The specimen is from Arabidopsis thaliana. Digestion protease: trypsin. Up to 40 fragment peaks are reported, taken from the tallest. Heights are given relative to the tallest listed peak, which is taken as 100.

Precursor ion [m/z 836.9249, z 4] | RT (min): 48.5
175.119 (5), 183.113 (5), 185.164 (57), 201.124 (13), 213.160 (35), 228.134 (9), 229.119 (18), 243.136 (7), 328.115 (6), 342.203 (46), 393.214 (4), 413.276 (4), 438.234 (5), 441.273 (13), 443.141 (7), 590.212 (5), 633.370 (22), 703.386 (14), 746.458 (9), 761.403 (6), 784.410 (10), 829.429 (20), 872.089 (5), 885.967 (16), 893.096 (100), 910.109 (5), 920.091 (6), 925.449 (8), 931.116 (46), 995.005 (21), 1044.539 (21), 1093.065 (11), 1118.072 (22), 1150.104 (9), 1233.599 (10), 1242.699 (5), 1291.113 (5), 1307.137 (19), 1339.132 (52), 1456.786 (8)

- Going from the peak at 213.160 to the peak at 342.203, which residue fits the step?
  Difference 129.043, in line with glutamate (E) (residue mass 129.043).

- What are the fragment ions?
  175.12,y1+ +R
633.37,y5+
746.46,y6+ +L
1242.70,y10+
703.39,y11++ +Y
829.43,y13++ +HD
885.97,y14++ +I
995.01,y15++ +W[+31.9898]
1044.54,y16++ +V
1118.07,y17++ +F
1339.13,y21++
893.10,y21+++
931.12,y22+++ +N
213.16,b2+ +VI
342.20,b3+ +E
441.27,b4+ +V
1456.79,y12-CH4SO+
1307.14,y21-CH4SO++
1291.11,b21-H2O++
185.16,a2+
413.28,a4+
201.12,internal-EV-CO
228.13,internal-IN
229.12,internal-EV
243.14,internal-IE
328.12,internal-PDD
443.14,internal-PDDD
590.21,internal-PDDDF

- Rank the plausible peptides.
  VIEVINPDDDFVW[+31.9898]IHDYHLM[+15.9949]VLPTFLR
Confidence in the match: strong, 90%

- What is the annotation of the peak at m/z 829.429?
  The peak at m/z 829.429 is assigned to y13++, which represents the last 13 residues (HDYHLMVLPTFLR), charge 2+.

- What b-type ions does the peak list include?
  b2, b3 and b4.

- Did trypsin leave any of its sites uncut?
  The peptide contains none.